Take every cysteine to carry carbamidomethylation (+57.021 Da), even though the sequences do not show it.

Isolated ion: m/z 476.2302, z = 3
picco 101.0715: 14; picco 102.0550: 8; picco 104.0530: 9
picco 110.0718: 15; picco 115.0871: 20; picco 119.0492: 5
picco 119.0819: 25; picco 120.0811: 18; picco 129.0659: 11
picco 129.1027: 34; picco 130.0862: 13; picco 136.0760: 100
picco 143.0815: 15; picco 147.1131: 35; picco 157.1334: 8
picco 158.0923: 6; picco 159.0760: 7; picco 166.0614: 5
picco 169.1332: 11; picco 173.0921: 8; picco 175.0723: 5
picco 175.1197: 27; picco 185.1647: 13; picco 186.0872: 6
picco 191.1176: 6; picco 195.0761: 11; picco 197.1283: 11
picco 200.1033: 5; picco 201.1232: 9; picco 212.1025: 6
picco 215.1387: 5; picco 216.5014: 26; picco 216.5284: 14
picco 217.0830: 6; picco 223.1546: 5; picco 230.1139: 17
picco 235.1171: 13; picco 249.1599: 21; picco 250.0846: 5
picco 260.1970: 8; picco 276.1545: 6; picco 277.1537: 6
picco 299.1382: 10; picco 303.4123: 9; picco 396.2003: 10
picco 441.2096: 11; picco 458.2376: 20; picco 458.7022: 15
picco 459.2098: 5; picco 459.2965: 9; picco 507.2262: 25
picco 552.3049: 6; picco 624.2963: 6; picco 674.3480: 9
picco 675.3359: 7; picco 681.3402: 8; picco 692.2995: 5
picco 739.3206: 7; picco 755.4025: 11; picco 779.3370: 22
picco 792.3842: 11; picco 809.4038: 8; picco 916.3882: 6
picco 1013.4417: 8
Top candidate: TQLAPHSEQMRE (probable, 85%); something unlisted (unlikely, 15%)
Formula: C58H95N19O21S | Theoretical neutral mass: 1425.6671 Da | Explained intensity: 18% | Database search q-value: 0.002 | Protein match: Apolipoprotein A-I (Apoa1, Q00623) | Location: 184-195 | Protein's organism: Mus musculus | Neutral mass: 1425.669 Da | Specificity: one end was not made by the enzyme | Stretches of unproven order: T1-Q2, L3-A4, E8-E12
Matched peaks:
y8++	507.2262
y6	779.3370
b2	230.1139
y7++	458.7022
imm(H)	110.0718
imm(Q)	101.0715
imm(M)	104.0530
imm(E)	102.0550
y8	1013.4417
y7	916.3882
b2-H2O	212.1025
y5	692.2995

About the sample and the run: The study covers Homo sapiens and Mus musculus. Metagenome-informed metaproteomics of stool and mucosa was used to profile host, dietary and microbial proteins together in mice and humans under colonization, diet changes, antibiotic perturbation and inflammation. These runs are mouse stool samples taken at different days of an antibiotic (ampicillin) perturbation. Stool lysed in 5% SDS, S-trap tryptic digestion, Oasis HLB cleanup; nanoUPLC HSS T3 C18, 155 min gradient; Q Exactive HF-X data-dependent Top10 label-free acquisition. Digestion: trypsin. Ions fragmented via HCD.